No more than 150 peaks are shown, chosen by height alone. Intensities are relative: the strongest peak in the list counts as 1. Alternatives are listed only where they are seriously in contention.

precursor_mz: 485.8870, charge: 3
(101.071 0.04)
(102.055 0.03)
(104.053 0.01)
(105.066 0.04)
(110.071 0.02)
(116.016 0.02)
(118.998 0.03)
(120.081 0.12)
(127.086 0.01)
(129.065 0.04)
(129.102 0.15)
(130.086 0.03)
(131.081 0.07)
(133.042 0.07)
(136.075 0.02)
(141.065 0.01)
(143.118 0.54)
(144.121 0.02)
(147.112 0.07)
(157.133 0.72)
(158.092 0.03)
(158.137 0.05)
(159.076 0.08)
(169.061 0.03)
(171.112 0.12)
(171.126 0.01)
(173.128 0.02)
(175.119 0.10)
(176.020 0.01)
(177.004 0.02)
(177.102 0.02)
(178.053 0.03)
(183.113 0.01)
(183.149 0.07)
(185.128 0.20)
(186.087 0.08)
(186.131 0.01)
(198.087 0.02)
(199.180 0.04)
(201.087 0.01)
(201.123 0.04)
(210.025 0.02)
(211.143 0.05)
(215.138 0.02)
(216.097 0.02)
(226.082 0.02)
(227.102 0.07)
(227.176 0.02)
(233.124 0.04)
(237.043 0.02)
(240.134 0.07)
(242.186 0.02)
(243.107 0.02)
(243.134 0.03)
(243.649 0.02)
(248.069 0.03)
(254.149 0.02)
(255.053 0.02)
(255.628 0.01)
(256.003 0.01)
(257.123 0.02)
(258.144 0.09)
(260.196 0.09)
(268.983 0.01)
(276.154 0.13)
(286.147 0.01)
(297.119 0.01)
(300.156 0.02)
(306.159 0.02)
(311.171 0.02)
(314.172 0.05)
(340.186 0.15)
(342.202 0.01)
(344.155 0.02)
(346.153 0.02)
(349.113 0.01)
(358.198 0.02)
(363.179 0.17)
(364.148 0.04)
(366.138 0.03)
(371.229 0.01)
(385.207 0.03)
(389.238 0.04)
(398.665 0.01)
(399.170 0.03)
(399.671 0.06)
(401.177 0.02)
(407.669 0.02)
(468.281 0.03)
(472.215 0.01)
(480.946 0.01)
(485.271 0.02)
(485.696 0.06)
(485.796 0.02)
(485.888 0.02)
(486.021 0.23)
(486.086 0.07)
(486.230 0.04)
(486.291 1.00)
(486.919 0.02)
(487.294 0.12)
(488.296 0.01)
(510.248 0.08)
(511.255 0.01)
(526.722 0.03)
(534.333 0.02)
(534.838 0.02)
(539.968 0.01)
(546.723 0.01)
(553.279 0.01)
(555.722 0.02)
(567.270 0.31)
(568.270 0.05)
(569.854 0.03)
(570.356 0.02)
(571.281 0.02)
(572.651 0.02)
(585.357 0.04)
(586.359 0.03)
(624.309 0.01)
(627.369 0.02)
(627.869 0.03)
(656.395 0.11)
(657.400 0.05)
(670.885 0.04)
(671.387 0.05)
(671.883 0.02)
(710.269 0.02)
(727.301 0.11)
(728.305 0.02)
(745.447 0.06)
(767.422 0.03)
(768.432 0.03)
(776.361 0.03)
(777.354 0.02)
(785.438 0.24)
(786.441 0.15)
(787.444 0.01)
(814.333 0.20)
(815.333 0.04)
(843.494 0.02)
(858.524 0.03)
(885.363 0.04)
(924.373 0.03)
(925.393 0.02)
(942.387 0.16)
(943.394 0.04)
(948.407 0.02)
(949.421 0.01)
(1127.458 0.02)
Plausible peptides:
* GISAGQGASC[Carbamidomethyl]GFGMR, probability 99%
Theoretical neutral mass: 1454.6395 Da; Bonds covered: 12 of 14; From protein: Large ribosomal subunit protein uL15c (RPL15, P25873); Species: Arabidopsis thaliana; Order not shown by the fragments: G1-I2, G5-Q6
Ion assignments: 101.071: imm Q; 104.053: imm M; 120.081: imm F; 133.042: imm C(cam); 143.118: a2; 144.121: a2 isotope; 158.092: y1-NH3; 171.112: b2; 175.119: y1; 198.087: int SAG-H2O; 216.097: int SAG; 240.134: b3-H2O; 243.107: int GQG; 255.628: y4^2+; 257.123: int AGQ; 258.144: b3; 306.159: y2; 311.171: b4-H2O; 344.155: int SAGQ; 346.153: y3-NH3; 363.179: y3; 398.665: y7-H2O^2+; 407.669: y7^2+; 485.888: p^3+; 510.248: y4; 511.255: y4 isotope; 526.722: y10-H2O^2+; 555.722: y11-NH3^2+; 567.270: y5; 568.270: y5 isotope; 571.281: b7; 624.309: b8-H2O; 710.269: y6-NH3; 727.301: y6; 728.305: y6 isotope; 814.333: y7; 815.333: y7 isotope; 885.363: y8; 924.373: y9-H2O; 942.387: y9; 943.394: y9 isotope; 1127.458: y11

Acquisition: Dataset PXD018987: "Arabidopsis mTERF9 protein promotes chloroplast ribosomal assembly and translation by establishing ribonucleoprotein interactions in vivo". Organism of origin: Arabidopsis thaliana. Spectra were acquired on Q Exactive.